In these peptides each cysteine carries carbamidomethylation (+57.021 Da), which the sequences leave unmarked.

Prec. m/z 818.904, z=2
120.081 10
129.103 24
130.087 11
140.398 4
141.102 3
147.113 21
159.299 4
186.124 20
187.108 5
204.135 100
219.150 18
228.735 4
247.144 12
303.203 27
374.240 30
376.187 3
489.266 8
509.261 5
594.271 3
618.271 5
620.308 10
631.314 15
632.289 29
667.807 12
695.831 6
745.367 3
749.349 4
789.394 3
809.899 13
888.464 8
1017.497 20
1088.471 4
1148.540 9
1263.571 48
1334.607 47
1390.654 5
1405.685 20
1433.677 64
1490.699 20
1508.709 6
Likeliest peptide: FVEGAREVEMDAVGK
How sure: almost certain, 99%
PTMs: none
Molecular formula: C70H113N19O24S
Monoisotopic mass: 1635.7927 Da
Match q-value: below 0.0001
Protein's organism: Mus musculus
Neutral mass: 1635.793 Da
Order not fixed by the main ion series: G4-E7
Fragment ions:
120.081  imm(F)
129.103  y1-H2O
130.087  y1-NH3
147.113  y1
186.124  y2-H2O
187.108  y2-NH3
204.135  y2
219.150  a2
247.144  b2
303.203  y3
374.240  y4
376.187  b3
489.266  y5
620.308  y6
631.314  y12++
632.289  b11++
667.807  b12++
695.831  y13++
745.367  y14++
749.349  y7
789.394  b7
809.899  precursor-H2O++
888.464  b8
1017.497  b9
1148.540  b10
1263.571  b11
1334.607  b12
1390.654  y13
1405.685  a13
1433.677  b13
1490.699  b14

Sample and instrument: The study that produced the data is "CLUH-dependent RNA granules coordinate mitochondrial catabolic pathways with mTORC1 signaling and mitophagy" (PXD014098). Origin (species): Mus musculus. The sample: material: primary hepatocytes; genotype: liver-specific Cluh knockout. Enzyme used for proteolysis: trypsin. The spectra come from Q Exactive, and fragmentation was by HCD.